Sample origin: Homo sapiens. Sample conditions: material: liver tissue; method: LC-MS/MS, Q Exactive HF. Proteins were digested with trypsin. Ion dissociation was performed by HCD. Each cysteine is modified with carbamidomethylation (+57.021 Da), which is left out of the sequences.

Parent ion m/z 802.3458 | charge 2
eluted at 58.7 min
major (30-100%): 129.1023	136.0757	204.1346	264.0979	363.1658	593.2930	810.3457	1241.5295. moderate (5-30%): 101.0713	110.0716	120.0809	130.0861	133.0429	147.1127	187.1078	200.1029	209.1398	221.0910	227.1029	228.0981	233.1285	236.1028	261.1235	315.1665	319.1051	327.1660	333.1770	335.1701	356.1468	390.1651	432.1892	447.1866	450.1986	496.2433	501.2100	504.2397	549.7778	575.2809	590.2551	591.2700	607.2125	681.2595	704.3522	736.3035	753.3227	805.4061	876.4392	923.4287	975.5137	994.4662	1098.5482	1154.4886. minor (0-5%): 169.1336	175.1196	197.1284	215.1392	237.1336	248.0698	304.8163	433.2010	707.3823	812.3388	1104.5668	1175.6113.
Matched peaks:
147.1127 y1
204.1346 y2
333.1770 y3
496.2433 y4
593.2930 y5
753.3227 y6
810.3457 y7
923.4287 y8
994.4662 y9
1154.4886 y10
1241.5295 y11
264.0979 b2
363.1658 b3
450.1986 b4
681.2595 b6
129.1023 y1-H2O
130.0861 y1-NH3
187.1078 y2-NH3
315.1665 y3-H2O
575.2809 y5-H2O
736.3035 y6-NH3
432.1892 b4-H2O
236.1028 a2
335.1701 a3
233.1285 int. PY-CO
248.0698 int. SC
261.1235 int. PY
319.1051 int. SCA
390.1651 int. PYE
447.1866 int. PYEG
133.0429 imm(C(cam))
136.0757 imm(Y)
Peptide: [+43.0058]-GYVSCALGCPYEGK
Chance of being right: 0.99
PTMs: carbamylation on the N-terminus
Chemical formula: C68H102N18O23S2
Matched intensity: 76%
Bond coverage: 12 of 13
Source protein: Hydroxymethylglutaryl-CoA lyase, mitochondrial (HMGCL, P35914)
Residues: 166-179
Organism: Homo sapiens
Precursor neutral mass: 1602.677 Da